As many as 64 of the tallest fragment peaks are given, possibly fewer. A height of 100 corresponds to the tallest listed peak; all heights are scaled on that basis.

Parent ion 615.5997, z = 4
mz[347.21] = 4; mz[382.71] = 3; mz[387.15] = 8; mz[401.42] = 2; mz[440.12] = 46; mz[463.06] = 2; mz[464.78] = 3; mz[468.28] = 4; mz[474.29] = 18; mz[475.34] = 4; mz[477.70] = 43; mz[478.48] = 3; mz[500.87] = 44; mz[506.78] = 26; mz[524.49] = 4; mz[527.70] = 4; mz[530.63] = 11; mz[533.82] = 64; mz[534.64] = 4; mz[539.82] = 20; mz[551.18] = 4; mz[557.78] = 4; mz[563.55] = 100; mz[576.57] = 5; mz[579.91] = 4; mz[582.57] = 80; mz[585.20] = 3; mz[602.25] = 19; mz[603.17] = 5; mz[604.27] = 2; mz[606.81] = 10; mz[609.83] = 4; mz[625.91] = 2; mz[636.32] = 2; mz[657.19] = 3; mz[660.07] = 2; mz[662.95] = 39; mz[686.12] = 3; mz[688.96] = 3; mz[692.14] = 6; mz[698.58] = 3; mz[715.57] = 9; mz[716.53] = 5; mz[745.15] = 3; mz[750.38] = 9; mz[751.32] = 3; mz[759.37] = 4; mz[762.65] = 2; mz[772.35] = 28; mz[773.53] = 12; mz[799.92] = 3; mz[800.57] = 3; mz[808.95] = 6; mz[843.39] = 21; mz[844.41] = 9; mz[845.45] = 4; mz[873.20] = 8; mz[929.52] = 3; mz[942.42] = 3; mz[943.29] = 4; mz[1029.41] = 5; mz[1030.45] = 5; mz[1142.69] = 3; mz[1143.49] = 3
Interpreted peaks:
y3	387.15
y4	474.29
y5	602.25
y7	772.35
y8	843.39
y9	942.42
y10	1029.41
y11	1142.69
b5^2+	533.82
b9^2+	759.37
b10^2+	808.95
b10^3+	539.82
b11^3+	563.55
b12^2+	873.20
b12^3+	582.57
b13^2+	929.52
b14^3+	662.95
y5-NH3	585.20
b9-H2O^2+	750.38
y4 isotope	475.34
y5 isotope	603.17
y7 isotope	773.53
Best candidate: (tmt)-LK(tmt)VEHHDLSVAGLQSPDR - 99%
Elemental formula: C102[13C]8H181N29[15N]2O32
Calculated mass: 2458.3698 Da
Error: -0.0 ppm
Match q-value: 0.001
Species: Mus musculus
Observed mass: 2458.370 Da

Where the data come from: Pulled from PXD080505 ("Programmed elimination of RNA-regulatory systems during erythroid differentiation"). Species listed for the study: Homo sapiens and Mus musculus. Recorded for this sample: material: sorted blood reticulocytes; method: TMT multiplexed, SPS-MS3 with FAIMS; fraction: BPRP fraction 10. The protein sample was treated with trypsin for digestion. Precursor fragmentation: CID. Fragment tolerance: 0.5 m/z.